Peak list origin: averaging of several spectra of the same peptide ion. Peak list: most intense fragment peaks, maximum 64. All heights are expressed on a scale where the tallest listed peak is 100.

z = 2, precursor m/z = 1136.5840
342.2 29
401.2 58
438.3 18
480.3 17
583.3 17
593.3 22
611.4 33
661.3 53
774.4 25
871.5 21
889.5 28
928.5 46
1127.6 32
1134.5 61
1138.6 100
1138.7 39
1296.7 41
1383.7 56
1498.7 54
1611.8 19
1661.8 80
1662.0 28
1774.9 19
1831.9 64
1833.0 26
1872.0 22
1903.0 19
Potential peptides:
* LGAGAAGLYDSGTPLGPLPYPER (very high)
PTMs: none
Elemental formula: C103H158N26O32
Protein match: SH3 and multiple ankyrin repeat domains protein 3 (Shank3, Q9JLU4)
Stretches of unproven order: L1-A5, G12-T13, P14-L15, G16-L18, P19-Y20, P21-R23
Fragment annotation: 342.2 -> a5, 401.2 -> y3, 480.3 -> b7-H2O, 583.3 -> a8, 593.3 -> b8-H2O, 611.4 -> b8, 661.3 -> y5, 774.4 -> y6 or b9, 871.5 -> y7 or b10-H2O, 889.5 -> b10, 928.5 -> y8, 1127.6 -> p-H2O 2+, 1134.5 -> b13, 1138.6 -> y10, 1296.7 -> y12, 1383.7 -> y13, 1498.7 -> y14, 1611.8 -> b18, 1661.8 -> y15, 1774.9 -> y16, 1831.9 -> y17, 1833.0 -> y17 isotope, 1872.0 -> b20, 1903.0 -> y18

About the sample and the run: Organism(s): Rattus norvegicus. Fragmentation technique: CID. Fragment tolerance: 0.5 m/z.